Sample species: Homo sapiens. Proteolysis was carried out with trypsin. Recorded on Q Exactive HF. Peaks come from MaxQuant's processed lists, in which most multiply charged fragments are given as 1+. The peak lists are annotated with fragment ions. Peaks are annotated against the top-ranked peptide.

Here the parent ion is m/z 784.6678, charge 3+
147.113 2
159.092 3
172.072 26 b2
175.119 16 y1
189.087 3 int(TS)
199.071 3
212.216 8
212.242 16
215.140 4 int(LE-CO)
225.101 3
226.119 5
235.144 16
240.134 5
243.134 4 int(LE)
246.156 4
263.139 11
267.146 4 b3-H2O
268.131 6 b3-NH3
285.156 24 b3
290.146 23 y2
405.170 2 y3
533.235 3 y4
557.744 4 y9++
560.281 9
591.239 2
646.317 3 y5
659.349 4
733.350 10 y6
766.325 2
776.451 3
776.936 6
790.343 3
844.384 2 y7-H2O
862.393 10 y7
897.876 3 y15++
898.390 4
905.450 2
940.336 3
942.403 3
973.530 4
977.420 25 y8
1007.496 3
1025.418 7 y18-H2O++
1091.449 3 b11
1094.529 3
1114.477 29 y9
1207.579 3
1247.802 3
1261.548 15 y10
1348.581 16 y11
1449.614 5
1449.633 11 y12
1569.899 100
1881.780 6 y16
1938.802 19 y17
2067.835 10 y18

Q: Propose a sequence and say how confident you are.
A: {"NGLEGSSEETSFHDESLQDDR": 0.99}